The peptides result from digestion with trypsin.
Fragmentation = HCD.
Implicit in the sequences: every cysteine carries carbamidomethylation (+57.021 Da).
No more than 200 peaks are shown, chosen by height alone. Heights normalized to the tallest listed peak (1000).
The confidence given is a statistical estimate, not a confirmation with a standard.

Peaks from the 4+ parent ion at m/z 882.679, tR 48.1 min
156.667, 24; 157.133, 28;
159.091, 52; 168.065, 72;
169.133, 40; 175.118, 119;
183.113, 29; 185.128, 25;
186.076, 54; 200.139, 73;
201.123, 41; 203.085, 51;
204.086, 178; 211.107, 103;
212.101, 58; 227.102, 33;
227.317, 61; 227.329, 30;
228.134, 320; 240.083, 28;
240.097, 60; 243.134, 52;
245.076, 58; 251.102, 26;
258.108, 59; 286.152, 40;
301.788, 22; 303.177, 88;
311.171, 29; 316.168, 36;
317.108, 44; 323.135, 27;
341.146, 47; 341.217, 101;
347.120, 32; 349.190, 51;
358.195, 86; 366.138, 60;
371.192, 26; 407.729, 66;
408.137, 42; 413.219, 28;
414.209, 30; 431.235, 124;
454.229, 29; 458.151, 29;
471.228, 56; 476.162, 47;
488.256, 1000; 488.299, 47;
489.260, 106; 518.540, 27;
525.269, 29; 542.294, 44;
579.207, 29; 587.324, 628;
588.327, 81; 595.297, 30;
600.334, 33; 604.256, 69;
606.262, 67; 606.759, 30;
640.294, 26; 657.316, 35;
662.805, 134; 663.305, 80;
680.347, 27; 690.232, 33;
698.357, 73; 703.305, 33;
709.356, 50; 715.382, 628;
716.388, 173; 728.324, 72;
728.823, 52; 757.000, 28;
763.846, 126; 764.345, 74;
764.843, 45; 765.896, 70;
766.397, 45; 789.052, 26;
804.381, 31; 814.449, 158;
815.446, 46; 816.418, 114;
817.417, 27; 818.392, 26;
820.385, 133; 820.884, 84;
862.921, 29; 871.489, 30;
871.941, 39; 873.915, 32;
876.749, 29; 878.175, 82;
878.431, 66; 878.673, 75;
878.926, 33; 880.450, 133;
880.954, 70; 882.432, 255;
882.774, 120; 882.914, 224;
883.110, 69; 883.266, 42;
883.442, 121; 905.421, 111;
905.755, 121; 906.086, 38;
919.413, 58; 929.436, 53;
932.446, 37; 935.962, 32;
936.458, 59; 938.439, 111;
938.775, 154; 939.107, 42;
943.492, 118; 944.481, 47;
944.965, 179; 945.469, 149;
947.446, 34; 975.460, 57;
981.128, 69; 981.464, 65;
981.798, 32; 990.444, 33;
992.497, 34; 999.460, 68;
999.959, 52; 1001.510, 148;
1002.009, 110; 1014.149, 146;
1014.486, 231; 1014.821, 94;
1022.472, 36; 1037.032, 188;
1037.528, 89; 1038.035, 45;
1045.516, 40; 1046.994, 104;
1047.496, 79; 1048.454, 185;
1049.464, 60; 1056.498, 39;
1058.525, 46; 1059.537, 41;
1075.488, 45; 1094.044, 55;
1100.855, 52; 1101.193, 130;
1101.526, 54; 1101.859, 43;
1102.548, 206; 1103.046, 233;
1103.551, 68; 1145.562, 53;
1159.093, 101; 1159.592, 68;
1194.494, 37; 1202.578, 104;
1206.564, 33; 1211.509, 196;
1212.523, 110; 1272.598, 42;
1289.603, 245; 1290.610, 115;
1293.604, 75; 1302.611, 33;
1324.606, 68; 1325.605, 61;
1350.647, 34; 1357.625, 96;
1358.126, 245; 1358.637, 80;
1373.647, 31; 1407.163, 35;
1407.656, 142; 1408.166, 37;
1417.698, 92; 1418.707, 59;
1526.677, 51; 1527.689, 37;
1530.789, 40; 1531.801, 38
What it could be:
1) VQLSNDFDEYIMAIEQTIKSGSDEVQVGQQR (near certain, 99%)
Molecular formula: C150H239N41O55S | Calculated monoisotopic mass: 3526.6886 Da | Bonds covered: 28 of 30 | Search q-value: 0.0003 | Order not fixed by the main ion series: V1-Q2, S4-N5
Identified fragments:
internal-AI-28	157.133
y1	175.118
internal-LS-18	183.113
internal-AI	185.128
a2	200.139
internal-LS	201.123
internal-MA	203.085
b2-17	211.107
b2	228.134
internal-EQ-18	240.097
internal-IE	243.134
internal-DE	245.076
internal-EQ	258.108
y2-17	286.152
y2	303.177
internal-IMA	316.168
internal-SND	317.108
b3	341.217
internal-SGSD	347.120
y6^2+	358.195
internal-IEQ	371.192
y7^2+	407.729
internal-DEY	408.137
y3-17	414.209
y3	431.235
y4-17	471.228
y4	488.256
y4 iso1	489.260
b5-17	525.269
b5	542.294
y5	587.324
y5 iso1	588.327
b6-17	640.294
b6	657.316
y6-17	698.357
y13^2+	709.356
y6	715.382
y6 iso1	716.388
y14^2+	765.896
y14^2+ iso1	766.397
b7	804.381
y7	814.449
y7 iso1	815.446
y15^2+	816.418
y16-17^2+	871.941
parent-18^4+	878.175
parent-18^4+ iso1	878.431
y16^2+	880.450
y16^2+ iso1	880.954
b8	919.413
y17-18^2+	935.962
y17-17^2+	936.458
y8	943.492
y17^2+	944.965
y17^2+ iso1	945.469
y18-18^2+	992.497
y18^2+	1001.510
y18^2+ iso1	1002.009
y19^2+	1037.032
y19^2+ iso1	1037.528
y19^2+ iso2	1038.035
b9	1048.454
b9 iso1	1049.464
y9	1058.525
y9 iso1	1059.537
y20-17^2+	1094.044
y29^3+	1100.855
y29^3+ iso1	1101.193
y29^3+ iso2	1101.526
y29^3+ iso3	1101.859
y20^2+	1102.548
y20^2+ iso1	1103.046
y20^2+ iso2	1103.551
y10	1145.562
y21^2+	1159.093
y21^2+ iso1	1159.592
b10-17	1194.494
y11	1202.578
b10	1211.509
b10 iso1	1212.523
y12	1289.603
y12 iso1	1290.610
b11	1324.606
b11 iso1	1325.605
b24^2+	1357.625
b24^2+ iso1	1358.126
b24^2+ iso2	1358.637
b25^2+	1407.163
y13	1417.698
y13 iso1	1418.707
b13	1526.677
b13 iso1	1527.689
y14	1530.789
y14 iso1	1531.801